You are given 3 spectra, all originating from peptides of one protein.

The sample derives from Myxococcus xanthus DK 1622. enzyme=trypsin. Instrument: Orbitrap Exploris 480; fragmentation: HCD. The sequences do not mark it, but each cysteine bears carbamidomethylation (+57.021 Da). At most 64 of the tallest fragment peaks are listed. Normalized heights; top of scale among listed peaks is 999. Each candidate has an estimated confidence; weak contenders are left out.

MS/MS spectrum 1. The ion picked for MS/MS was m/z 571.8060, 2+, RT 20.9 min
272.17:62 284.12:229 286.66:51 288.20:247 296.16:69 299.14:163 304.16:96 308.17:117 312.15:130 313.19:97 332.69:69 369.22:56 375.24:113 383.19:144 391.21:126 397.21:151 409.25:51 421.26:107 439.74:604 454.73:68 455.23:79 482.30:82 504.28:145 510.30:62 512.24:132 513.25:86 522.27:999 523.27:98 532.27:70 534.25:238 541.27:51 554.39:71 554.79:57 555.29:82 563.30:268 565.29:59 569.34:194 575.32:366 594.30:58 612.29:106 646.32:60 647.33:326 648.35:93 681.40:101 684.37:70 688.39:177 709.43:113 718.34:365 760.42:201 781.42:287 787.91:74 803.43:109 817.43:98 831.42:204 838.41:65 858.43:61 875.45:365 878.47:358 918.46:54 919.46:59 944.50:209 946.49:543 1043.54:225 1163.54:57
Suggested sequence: VPADLLTEER (99%)
Fragment annotation: 284.12 = internal PAD | 304.16 = y2 | 383.19 = b4 | 397.21 = internal PADL | 522.27 = y9 2+ | 534.25 = y4 | 760.42 = y6 | 875.45 = y7 | 946.49 = y8 | 1043.54 = y9
Probably co-isolated: HGLLKDEDDLAESLR (3+, m/z 570.96): 288.20 = y2 | 308.17 = b3 | 375.24 = y3 | 421.26 = b4 | 504.28 = y4 | 575.32 = y5 | 688.39 = y6 | 803.43 = y7

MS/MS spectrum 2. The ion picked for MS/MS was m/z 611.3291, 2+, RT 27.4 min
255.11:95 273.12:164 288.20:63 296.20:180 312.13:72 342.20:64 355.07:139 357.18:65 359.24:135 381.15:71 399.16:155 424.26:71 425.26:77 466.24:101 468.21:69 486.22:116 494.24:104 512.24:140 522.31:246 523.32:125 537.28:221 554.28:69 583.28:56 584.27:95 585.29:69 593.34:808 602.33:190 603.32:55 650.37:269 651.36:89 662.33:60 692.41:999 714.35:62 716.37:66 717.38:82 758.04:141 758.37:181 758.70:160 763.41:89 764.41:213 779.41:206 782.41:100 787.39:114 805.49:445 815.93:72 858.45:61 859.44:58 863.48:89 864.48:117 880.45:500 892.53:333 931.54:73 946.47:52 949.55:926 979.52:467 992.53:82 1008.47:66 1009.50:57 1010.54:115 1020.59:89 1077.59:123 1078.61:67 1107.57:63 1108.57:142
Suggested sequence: GSGAGSLVAYALR (90%)
Fragment annotation: 255.11 = b4-H2O | 273.12 = b4 | 288.20 = y2 | 312.13 = b5-H2O | 359.24 = y3 | 399.16 = b6-H2O | 512.24 = b7-H2O | 522.31 = y4 | 593.34 = y5 | 602.33 = prec-H2O 2+ | 692.41 = y6 | 805.49 = y7 | 892.53 = y8 | 931.54 = y9-H2O | 949.55 = y9 | 1020.59 = y10

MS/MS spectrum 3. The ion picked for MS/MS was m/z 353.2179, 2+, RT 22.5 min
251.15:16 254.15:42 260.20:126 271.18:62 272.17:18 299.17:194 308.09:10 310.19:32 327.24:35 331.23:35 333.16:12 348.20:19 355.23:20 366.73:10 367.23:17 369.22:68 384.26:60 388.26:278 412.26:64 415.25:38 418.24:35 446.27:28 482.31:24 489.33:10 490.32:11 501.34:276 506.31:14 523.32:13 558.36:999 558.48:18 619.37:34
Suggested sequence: FGLGAIK (99%)
Fragment annotation: 260.20 = y2 | 299.17 = internal GLGA | 331.23 = y3 | 355.23 = internal LGAI | 388.26 = y4 | 501.34 = y5 | 558.36 = y6

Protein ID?
DNA polymerase III subunit alpha (dnaE, Q1D042).

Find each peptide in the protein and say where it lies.
GSGAGSLVAYALR (365-377), FGLGAIK (835-841), VPADLLTEER (1116-1125).

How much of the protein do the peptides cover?
3%, that is 30 of 1185 residues.